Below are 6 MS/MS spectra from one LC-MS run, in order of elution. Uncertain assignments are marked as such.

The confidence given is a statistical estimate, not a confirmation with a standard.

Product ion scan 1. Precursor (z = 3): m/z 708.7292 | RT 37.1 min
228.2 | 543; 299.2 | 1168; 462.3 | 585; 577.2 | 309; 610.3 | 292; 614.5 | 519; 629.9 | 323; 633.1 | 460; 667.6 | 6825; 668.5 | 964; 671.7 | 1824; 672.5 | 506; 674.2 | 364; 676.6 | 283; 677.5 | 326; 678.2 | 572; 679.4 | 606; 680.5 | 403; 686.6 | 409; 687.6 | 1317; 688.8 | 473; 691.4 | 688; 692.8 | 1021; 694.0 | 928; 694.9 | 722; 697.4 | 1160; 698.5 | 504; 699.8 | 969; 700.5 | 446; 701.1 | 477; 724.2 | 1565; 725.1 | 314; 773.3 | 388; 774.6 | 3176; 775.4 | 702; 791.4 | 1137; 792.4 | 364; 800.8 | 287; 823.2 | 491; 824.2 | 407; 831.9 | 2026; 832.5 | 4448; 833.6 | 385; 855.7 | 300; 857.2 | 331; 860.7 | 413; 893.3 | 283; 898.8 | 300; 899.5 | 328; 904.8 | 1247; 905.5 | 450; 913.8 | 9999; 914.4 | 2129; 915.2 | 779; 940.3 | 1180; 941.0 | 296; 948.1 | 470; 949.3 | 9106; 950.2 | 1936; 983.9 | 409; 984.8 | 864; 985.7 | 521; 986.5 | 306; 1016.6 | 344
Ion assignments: 667.6 (y(11) 2+), 724.2 (y(12) 2+), 774.6 (y(13) 2+), 831.9 (y(14) 2+), 913.8 (y(15) 2+), 949.3 (y(16) 2+), 228.2 (b(2)), 299.2 (b(3)), 462.3 (b(4)), 577.2 (b(5)), 678.2 (b(6)), 791.4 (b(7)), 904.8 (y(15)-H2O 2+), 773.3 (b(7)-H2O), 792.4 (b(7) isotope)
Putative IDs:
  NLAYDTLPVVVHGNGPTK(tmt) 90%
Formula: C93[13C]4H155N24[15N]O28; Precursor error: +3.8 ppm; Neutral mass: 2123.166 Da

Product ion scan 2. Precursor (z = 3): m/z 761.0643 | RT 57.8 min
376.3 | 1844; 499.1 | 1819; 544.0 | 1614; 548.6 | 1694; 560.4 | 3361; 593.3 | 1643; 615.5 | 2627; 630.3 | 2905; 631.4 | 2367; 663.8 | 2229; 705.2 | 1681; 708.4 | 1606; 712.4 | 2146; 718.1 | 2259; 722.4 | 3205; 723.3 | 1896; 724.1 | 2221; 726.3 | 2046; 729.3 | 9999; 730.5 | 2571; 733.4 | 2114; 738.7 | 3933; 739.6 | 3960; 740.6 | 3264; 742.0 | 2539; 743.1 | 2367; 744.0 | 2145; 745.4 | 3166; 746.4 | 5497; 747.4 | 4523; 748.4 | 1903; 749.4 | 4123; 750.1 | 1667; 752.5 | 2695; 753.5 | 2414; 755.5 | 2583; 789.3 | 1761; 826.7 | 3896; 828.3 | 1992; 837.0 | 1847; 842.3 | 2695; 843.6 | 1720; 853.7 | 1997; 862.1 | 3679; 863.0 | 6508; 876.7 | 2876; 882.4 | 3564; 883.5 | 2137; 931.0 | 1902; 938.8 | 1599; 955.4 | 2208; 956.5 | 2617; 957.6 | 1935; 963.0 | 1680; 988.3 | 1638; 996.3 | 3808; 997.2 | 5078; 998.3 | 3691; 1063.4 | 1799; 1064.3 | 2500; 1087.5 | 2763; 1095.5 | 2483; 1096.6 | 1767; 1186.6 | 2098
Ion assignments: 630.3 (y(6)), 745.4 (y(7)), 882.4 (y(8)), 663.8 (y(12) 2+), 842.3 (b(5)), 955.4 (b(6)), 826.7 (b(12) 2+), 862.1 (b(13) 2+), 883.5 (y(8) isotope)
Putative IDs:
  (tmt)-LSSPC(nem)IMVVN(deam)HDASSIPR 35%
  (tmt)-LSSPC(nem)IMVVNHDASSIPR isolated at M+1 20%
Neutral mass: 2280.171 Da

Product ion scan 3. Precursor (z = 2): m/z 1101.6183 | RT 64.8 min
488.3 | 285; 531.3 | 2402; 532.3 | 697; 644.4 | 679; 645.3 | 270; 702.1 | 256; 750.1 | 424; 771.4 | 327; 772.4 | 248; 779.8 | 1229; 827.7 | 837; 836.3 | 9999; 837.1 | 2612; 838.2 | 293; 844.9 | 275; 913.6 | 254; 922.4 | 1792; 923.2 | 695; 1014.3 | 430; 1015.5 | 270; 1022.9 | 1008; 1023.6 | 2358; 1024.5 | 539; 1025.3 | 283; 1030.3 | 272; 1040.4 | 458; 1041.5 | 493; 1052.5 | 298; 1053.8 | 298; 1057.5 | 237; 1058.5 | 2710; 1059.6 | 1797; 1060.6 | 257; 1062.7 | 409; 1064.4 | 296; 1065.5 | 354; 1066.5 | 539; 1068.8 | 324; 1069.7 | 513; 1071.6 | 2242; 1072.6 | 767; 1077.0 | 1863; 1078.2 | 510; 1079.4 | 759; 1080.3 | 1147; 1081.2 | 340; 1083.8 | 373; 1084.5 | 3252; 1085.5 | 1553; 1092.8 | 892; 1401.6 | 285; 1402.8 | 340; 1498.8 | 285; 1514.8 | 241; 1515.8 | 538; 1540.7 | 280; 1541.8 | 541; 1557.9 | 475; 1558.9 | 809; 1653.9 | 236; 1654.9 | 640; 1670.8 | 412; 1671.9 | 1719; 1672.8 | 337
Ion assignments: 1557.9 (y(12)), 779.8 (y(12) 2+), 1670.8 (y(13)), 836.3 (y(13) 2+), 922.4 (y(15) 2+), 531.3 (b(3)), 644.4 (b(4)), 1653.9 (y(13)-NH3), 1654.9 (b(12)-H2O), 532.3 (b(3) isotope), 645.3 (b(4) isotope)
Putative IDs:
  (tmt)-EGDLPPLWWHIVTRPR isolated at M+1 60%
Neutral mass: 2201.222 Da (M+1 peak)

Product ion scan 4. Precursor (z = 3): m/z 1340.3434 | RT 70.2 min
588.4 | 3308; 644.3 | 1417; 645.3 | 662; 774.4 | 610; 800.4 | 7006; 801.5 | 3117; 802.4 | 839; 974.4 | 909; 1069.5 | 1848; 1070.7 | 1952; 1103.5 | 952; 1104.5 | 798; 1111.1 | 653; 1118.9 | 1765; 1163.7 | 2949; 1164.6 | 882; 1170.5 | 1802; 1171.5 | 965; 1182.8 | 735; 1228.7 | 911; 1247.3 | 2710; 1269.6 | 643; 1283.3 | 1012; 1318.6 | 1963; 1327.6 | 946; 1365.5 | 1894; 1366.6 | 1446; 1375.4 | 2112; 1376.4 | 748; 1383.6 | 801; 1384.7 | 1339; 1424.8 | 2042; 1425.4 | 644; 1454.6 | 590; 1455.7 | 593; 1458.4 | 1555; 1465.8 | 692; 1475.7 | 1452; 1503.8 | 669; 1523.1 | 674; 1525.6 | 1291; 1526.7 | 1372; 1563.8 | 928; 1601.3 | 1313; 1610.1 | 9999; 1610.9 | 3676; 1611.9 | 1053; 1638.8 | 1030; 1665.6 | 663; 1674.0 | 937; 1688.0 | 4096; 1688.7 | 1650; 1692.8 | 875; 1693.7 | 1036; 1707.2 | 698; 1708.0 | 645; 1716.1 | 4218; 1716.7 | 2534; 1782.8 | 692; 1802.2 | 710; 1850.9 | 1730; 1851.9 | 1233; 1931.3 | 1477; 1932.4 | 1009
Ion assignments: 644.3 (y(6)), 800.4 (y(8)), 1069.5 (y(11)), 1170.5 (y(12)), 1269.6 (y(13)), 1383.6 (y(14)), 1454.6 (y(15)), 1525.6 (y(16)), 1782.8 (y(19)), 1070.7 (y(20) 2+), 1163.7 (y(22) 2+), 1327.6 (y(25) 2+), 1384.7 (y(26) 2+), 1458.4 (y(27) 2+), 1523.1 (y(28) 2+), 1716.1 (y(32) 2+), 1802.2 (y(34) 2+), 588.4 (b(4)), 645.3 (b(5)), 774.4 (b(6)), 974.4 (b(8)), 1103.5 (b(9)), 1365.5 (b(11)), 1563.8 (b(13)), 1692.8 (b(14)), 1247.3 (b(20) 2+), 1375.4 (b(23) 2+), 1424.8 (b(24) 2+), 1475.7 (b(25) 2+), 1503.8 (b(26) 2+), 1610.1 (b(28) 2+), 1688.0 (b(30) 2+), 1850.9 (a(16) or b(33) 2+), 801.5 (y(8) isotope), 1104.5 (b(9) isotope), 1171.5 (y(12) isotope), 1455.7 (y(15) isotope), 1526.7 (y(16) isotope), 1693.7 (b(14) isotope)
Putative IDs:
  (tmt)-SVGDGETVEFDVVEGEK(tmt)GAEAANVTGPDGVPVEGSR isolated at M+1 85%
Formula: C165[13C]8H275N43[15N]2O64; Neutral mass: 4018.008 Da (M+1 peak)

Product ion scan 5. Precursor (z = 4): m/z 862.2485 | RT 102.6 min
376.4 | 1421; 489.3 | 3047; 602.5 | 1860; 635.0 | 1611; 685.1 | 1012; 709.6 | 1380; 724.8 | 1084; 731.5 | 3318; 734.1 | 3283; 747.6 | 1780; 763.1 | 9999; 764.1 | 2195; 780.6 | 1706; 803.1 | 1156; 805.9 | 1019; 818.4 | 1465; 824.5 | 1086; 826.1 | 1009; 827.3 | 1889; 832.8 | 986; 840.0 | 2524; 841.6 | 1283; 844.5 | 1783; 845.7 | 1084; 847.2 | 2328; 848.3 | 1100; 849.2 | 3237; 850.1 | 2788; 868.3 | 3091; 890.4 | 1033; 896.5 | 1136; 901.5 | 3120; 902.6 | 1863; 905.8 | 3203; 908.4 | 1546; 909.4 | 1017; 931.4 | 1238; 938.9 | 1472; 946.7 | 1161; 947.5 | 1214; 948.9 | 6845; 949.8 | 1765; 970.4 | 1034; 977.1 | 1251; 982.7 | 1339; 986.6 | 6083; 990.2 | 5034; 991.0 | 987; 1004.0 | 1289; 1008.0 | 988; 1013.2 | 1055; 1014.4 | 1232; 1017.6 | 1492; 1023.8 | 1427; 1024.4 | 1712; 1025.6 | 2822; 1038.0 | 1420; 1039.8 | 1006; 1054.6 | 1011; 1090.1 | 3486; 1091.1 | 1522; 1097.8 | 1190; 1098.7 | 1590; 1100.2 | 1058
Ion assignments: 849.2 (y(7)), 990.2 (y(15) 2+), 1039.8 (y(16) 2+), 635.0 (b(9) 2+), 734.1 (b(11) 2+), 826.1 (b(13) 2+), 709.6 (b(4) or y(10) 2+)
Putative IDs:
  (tmt)-IRLPPGEYIVVPSTFEPNK(tmt)EGDFLLR isolated at M+1 55%
Neutral mass: 3444.965 Da (M+1 peak)

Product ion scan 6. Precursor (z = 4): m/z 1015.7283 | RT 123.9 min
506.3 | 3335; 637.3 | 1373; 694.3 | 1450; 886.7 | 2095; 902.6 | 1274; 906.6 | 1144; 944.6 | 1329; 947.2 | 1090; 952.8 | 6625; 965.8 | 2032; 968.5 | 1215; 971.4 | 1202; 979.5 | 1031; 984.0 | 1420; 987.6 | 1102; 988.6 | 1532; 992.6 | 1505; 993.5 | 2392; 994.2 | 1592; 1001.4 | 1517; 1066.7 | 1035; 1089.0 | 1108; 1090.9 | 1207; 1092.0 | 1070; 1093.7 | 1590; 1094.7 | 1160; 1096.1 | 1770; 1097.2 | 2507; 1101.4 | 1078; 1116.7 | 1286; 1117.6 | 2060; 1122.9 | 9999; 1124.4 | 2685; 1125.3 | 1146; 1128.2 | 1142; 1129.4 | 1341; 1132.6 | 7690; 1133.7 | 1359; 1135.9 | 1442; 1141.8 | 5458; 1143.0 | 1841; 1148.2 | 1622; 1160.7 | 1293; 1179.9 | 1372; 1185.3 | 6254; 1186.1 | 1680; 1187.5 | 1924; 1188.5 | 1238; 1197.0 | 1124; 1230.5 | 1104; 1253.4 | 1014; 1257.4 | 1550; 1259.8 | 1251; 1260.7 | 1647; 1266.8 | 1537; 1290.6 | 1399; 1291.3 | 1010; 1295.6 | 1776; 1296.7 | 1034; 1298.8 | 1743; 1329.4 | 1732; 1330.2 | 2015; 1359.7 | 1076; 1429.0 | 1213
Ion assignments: 506.3 (y(4)), 637.3 (y(5)), 694.3 (y(6)), 971.4 (y(8)), 1429.0 (y(25) 2+), 952.8 (y(25) 3+), 968.5 (b(15) 2+), 1097.2 (b(17) 2+), 1132.6 (b(18) 2+)
Putative IDs:
  (tmt)-GSDWLGDQDAIHYM(ox)TEQAPASVVELENYGMPFSR isolated at M+1 60%
Neutral mass: 4058.884 Da (M+1 peak)

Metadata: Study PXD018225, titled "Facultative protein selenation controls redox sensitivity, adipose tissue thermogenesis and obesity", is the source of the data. Organism: Mus musculus. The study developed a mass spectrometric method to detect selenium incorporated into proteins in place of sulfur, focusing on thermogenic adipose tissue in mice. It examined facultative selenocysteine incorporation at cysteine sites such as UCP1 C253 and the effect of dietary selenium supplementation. Protease for the digest: trypsin. Data were collected with CID fragmentation on LTQ Orbitrap Velos. Fragments were measured at unit resolution, so match them within 0.5 m/z.